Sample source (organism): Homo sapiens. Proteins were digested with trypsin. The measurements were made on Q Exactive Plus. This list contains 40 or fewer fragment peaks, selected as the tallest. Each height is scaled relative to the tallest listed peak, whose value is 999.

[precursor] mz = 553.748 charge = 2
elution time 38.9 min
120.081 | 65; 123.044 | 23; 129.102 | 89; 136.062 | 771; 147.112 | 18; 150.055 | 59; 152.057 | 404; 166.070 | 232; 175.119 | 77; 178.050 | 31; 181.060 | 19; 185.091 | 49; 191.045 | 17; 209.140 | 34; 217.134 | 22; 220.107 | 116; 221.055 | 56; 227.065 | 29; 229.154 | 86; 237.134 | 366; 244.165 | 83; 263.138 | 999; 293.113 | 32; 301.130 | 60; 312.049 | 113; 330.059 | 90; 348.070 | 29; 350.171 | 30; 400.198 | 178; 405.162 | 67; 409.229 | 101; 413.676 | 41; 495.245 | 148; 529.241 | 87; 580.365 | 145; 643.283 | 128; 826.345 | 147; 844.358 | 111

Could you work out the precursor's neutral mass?
With 1.00728 as the proton mass, (m/z − 1.00728) × 2 = 1105.481 Da.

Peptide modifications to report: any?
None to report.

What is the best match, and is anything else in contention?
VHYENNSPF
ID confidence: 99%

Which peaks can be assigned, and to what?
120.081	Imm-F
185.091	int(SP)
209.140	a2
237.134	b2
263.138	y2
293.113	int(YE)
301.130	int(HY)
350.171	y3
400.198	b3
413.676	b7-H2O^2+
529.241	b4
643.283	b5
826.345	b7-H2O
844.358	b7